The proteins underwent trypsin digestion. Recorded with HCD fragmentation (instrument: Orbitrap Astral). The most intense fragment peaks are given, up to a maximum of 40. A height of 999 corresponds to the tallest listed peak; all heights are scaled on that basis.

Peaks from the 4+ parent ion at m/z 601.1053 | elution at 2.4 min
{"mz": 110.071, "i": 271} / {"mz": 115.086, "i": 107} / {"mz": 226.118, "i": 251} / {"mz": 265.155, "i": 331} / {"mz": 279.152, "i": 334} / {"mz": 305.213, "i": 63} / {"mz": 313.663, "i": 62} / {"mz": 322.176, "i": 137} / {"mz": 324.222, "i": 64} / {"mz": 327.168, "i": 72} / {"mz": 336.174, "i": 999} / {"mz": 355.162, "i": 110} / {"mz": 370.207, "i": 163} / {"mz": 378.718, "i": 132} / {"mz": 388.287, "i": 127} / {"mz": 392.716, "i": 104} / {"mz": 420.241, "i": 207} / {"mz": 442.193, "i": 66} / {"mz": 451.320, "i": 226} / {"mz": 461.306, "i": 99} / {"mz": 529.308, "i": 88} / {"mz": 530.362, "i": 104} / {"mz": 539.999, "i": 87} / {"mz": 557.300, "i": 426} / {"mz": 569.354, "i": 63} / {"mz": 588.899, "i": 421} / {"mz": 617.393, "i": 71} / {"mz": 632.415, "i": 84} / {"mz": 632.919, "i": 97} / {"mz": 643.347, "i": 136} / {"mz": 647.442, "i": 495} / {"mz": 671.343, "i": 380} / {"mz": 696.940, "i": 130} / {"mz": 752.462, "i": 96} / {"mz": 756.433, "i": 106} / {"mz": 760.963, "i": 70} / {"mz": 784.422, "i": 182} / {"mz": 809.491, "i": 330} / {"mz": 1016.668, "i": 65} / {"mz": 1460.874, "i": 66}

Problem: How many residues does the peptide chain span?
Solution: A total of 13 residues.

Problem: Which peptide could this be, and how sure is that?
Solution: [TMTpro]-DHNIPQESPK[TMTpro]PVK[TMTpro] (0.99)

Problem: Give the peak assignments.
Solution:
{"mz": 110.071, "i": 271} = H immonium / {"mz": 115.086, "i": 107} = ? / {"mz": 226.118, "i": 251} = internal PQ / {"mz": 265.155, "i": 331} = ? / {"mz": 279.152, "i": 334} = b2²⁺ / {"mz": 305.213, "i": 63} = cleaved tag / {"mz": 313.663, "i": 62} = ? / {"mz": 322.176, "i": 137} = ? / {"mz": 324.222, "i": 64} = y3²⁺ / {"mz": 327.168, "i": 72} = b3-H2O²⁺ / {"mz": 336.174, "i": 999} = b3²⁺ / {"mz": 355.162, "i": 110} = internal PQE / {"mz": 370.207, "i": 163} = ? / {"mz": 378.718, "i": 132} = ? / {"mz": 388.287, "i": 127} = ? / {"mz": 392.716, "i": 104} = b4²⁺ / {"mz": 420.241, "i": 207} = b1 / {"mz": 442.193, "i": 66} = internal PQES / {"mz": 451.320, "i": 226} = y1 / {"mz": 461.306, "i": 99} = ? / {"mz": 529.308, "i": 88} = a2 / {"mz": 530.362, "i": 104} = internal PK[TMTpro] / {"mz": 539.999, "i": 87} = y9³⁺ / {"mz": 557.300, "i": 426} = b2 / {"mz": 569.354, "i": 63} = ? / {"mz": 588.899, "i": 421} = y5²⁺ / {"mz": 617.393, "i": 71} = internal SPK[TMTpro] / {"mz": 632.415, "i": 84} = y6²⁺ / {"mz": 632.919, "i": 97} = y6²⁺+i / {"mz": 643.347, "i": 136} = a3 / {"mz": 647.442, "i": 495} = y3 / {"mz": 671.343, "i": 380} = b3 / {"mz": 696.940, "i": 130} = y7²⁺ / {"mz": 752.462, "i": 96} = y8-NH3²⁺ / {"mz": 756.433, "i": 106} = a4 / {"mz": 760.963, "i": 70} = y8²⁺ / {"mz": 784.422, "i": 182} = b4 / {"mz": 809.491, "i": 330} = y9²⁺ / {"mz": 1016.668, "i": 65} = ? / {"mz": 1460.874, "i": 66} = ?

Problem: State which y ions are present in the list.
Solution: y1, y3, y5, y6, y7, y8 and y9.